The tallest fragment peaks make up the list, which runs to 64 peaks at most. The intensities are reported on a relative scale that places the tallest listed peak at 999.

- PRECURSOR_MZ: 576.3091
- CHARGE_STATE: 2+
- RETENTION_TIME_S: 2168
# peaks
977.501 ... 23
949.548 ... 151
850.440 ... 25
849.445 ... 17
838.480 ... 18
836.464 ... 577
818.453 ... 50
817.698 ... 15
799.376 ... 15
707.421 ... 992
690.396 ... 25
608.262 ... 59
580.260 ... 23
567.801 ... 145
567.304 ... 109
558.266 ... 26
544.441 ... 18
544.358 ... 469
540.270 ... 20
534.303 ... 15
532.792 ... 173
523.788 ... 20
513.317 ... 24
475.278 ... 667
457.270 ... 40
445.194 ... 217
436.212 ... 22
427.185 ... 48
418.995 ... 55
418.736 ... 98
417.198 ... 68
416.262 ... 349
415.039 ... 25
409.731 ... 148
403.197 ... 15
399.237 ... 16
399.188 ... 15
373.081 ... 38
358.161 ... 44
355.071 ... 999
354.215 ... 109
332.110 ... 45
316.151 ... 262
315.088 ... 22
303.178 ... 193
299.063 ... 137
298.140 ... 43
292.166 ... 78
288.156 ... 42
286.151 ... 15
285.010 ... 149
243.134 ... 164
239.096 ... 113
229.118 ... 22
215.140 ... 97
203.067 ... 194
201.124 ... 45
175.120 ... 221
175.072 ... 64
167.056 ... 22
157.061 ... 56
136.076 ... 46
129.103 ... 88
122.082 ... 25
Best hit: SDLEYKIQR
Conf.: 99%
Modifications: none | Molecular formula: C50H82N14O17 | Theoretical neutral mass: 1150.5982 Da | Error: +4.7 ppm | Explained intensity: 75% | Cleavages seen: 8 of 8 | Protein match: U3 small nucleolar RNA-associated protein 6 homolog (UTP6, Q9NYH9) | Location: 38-46 | Taxon: Homo sapiens | Neutral mass: 1150.604 Da | Order not shown by the fragments: none
Labelled peaks: 707.421 y5; 475.278 y7++; 836.464 y6; 544.358 y4; 416.262 y3; 316.151 b3; 175.120 y1; 445.194 b4; 203.067 b2; 303.178 y2; 532.792 y8++; 243.134 LE internal; 949.548 y7; 409.731 y6-H2O++; 567.801 parent-H2O++ 13C; 567.304 parent-H2O++; 354.215 y5++; 418.736 y6++; 215.140 LE-CO internal; 292.166 YK internal; 417.198 a4; 175.072 a2; 608.262 b5; 818.453 y6-H2O; 427.185 b4-H2O; 136.076 imm. Y; 201.124 DL-CO internal; 358.161 DLE internal; 298.140 b3-H2O; 288.156 a3; 690.396 y5-NH3; 977.501 b8; 580.260 a5; 229.118 DL internal; 523.788 y8-H2O++; 849.445 b7; 399.237 y3-NH3; 286.151 y2-NH3

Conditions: Sample species: Homo sapiens. For these spectra the fragmentation method was HCD.